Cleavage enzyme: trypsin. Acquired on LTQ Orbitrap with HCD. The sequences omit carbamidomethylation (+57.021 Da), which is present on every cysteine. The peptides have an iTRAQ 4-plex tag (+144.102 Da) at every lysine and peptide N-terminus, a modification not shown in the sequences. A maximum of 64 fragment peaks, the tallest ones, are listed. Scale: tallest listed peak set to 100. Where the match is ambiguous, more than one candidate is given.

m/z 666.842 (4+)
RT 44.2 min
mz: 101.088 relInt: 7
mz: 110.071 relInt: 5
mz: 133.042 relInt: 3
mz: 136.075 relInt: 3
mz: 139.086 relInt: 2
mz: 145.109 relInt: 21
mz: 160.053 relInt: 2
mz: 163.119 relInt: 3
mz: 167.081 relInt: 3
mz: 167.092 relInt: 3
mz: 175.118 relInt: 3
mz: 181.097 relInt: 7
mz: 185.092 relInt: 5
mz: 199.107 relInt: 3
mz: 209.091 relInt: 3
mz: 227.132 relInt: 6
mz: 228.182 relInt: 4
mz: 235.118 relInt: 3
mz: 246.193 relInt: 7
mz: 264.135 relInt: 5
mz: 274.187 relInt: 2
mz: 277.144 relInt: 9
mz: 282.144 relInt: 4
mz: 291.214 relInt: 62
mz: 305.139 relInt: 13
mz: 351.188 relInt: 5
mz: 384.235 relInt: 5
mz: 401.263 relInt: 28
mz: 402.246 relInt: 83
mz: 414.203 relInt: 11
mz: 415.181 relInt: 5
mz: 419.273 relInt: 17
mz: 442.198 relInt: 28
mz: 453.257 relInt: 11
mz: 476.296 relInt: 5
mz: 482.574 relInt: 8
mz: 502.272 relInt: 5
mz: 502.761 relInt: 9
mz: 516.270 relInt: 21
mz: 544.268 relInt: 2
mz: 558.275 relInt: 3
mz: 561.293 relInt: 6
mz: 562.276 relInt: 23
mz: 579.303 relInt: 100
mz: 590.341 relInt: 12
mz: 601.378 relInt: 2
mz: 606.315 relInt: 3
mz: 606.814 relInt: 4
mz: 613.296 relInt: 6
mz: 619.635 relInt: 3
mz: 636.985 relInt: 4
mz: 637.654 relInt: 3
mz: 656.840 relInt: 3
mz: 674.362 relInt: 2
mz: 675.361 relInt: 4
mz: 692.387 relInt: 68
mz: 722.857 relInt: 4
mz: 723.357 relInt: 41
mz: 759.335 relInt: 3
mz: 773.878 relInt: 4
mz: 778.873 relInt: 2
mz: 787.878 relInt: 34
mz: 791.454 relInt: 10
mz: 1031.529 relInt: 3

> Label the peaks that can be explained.
291.214 -> y(1), 419.273 -> y(2), 579.303 -> y(3), 692.387 -> y(4), 791.454 -> y(5), 305.139 -> b(1), 442.198 -> b(2), 759.335 -> b(5), 1031.529 -> b(6), 516.270 -> b(6)++, 723.357 -> b(10)++, 482.574 -> b(10)+++, 787.878 -> b(11)++, 274.187 -> y(1)-NH3, 401.263 -> y(2)-H2O, 402.246 -> y(2)-NH3, 561.293 -> y(3)-H2O, 562.276 -> y(3)-NH3, 675.361 -> y(4)-NH3, 606.315 -> b(8)-H2O++, 656.840 -> b(9)-H2O++, 778.873 -> b(11)-H2O++, 277.144 -> a(1), 414.203 -> a(2), 181.097 -> int PT-H2O, 199.107 -> int PT, 235.118 -> int HP, 415.181 -> int PTTD, 590.341 -> int PGYK, 110.071 -> imm. H, 133.042 -> imm. C(cam), 136.075 -> imm. Y, 145.109 -> tag ion, 606.814 -> b(8)-H2O++ 13C

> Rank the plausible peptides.
1. CHPGYKPTTDEPTTVICQK [secure]

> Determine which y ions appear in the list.
y1, y2, y3, y4 and y5.